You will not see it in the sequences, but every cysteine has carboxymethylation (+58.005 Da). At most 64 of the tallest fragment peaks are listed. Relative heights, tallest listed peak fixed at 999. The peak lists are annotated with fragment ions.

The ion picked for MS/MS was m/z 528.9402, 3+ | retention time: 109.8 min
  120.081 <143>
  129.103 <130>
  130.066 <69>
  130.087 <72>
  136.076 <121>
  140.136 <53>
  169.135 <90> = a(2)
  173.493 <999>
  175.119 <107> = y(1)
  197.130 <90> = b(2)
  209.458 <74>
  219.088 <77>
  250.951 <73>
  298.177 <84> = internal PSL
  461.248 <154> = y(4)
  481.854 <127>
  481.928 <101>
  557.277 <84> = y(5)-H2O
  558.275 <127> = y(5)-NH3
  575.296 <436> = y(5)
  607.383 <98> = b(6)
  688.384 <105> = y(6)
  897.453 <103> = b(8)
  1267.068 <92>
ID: VPPSLLCEINTNAR
Probability correct: 90%
Not ruled out: nothing close
PTMs: only the fixed ones
Elemental formula: C67H113N19O23S
Calculated monoisotopic mass: 1583.7977 Da
Matched intensity: 41%
Bonds covered: 6 of 13
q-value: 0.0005
Taxon: Homo sapiens
Precursor neutral mass: 1583.799 Da

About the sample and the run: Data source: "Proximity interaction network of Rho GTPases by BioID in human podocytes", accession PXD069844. Sample from Homo sapiens. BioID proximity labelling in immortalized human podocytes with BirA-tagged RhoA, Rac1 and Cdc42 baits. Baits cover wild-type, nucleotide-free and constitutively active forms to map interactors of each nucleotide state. Experimental condition: material: immortalized podocytes, streptavidin pulldown; treatment: BioID bait Rac1; genotype: wild type. Enzymatic digestion was performed using trypsin. Run on Orbitrap Fusion.